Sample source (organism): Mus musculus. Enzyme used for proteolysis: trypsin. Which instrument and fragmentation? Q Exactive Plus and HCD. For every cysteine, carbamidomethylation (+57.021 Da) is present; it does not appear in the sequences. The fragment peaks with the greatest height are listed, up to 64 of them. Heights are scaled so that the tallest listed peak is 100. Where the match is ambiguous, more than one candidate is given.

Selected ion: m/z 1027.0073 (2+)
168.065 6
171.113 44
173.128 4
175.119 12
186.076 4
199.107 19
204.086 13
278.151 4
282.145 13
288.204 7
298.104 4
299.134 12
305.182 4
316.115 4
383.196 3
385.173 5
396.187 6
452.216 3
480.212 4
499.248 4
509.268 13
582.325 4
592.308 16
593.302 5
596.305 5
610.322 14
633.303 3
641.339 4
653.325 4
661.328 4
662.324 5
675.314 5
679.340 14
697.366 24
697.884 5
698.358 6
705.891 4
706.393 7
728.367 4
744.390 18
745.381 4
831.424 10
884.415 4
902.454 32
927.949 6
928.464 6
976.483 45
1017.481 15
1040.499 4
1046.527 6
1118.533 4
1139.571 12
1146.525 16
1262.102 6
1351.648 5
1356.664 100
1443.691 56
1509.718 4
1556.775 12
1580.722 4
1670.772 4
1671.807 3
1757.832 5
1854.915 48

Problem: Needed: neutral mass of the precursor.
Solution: In daltons, 2052.000, from (m/z − 1.00728) × 2.

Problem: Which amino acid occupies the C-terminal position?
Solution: It is arginine (R).

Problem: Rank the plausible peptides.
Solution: TPPSNLSPIEDASPTEELR
Reliability: high
Competing matches: n/a

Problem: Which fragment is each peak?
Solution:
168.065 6 ?
171.113 44 a2
173.128 4 ?
175.119 12 y1
186.076 4 ?
199.107 19 b2
204.086 13 ?
278.151 4 b3-H2O
282.145 13 internal-PPS
288.204 7 y2
298.104 4 internal-EDA-H2O
299.134 12 internal-PSN
305.182 4 ?
316.115 4 internal-EDA
383.196 3 b4
385.173 5 ?
396.187 6 internal-PPSN
452.216 3 ?
480.212 4 b5-NH3
499.248 4 internal-PSNLS
509.268 13 internal-PPSNL
582.325 4 a6
592.308 16 b6-H2O
593.302 5 b6-NH3
596.305 5 internal-PPSNLS
610.322 14 b6
633.303 3 ?
641.339 4 ?
653.325 4 ?
661.328 4 ?
662.324 5 ?
675.314 5 ?
679.340 14 b7-H2O
697.366 24 ?
697.884 5 ?
698.358 6 ?
705.891 4 ?
706.393 7 ?
728.367 4 ?
744.390 18 y6
745.381 4 ?
831.424 10 y7
884.415 4 ?
902.454 32 y8
927.949 6 y17²⁺
928.464 6 ?
976.483 45 y18²⁺
1017.481 15 y9
1040.499 4 ?
1046.527 6 ?
1118.533 4 ?
1139.571 12 ?
1146.525 16 y10
1262.102 6 ?
1351.648 5 ?
1356.664 100 y12
1443.691 56 y13
1509.718 4 ?
1556.775 12 y14
1580.722 4 ?
1670.772 4 ?
1671.807 3 ?
1757.832 5 y16
1854.915 48 y17

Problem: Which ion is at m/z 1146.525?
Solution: The peak at m/z 1146.525 is assigned to y10, which represents the last 10 residues (EDASPTEELR), charge 1+.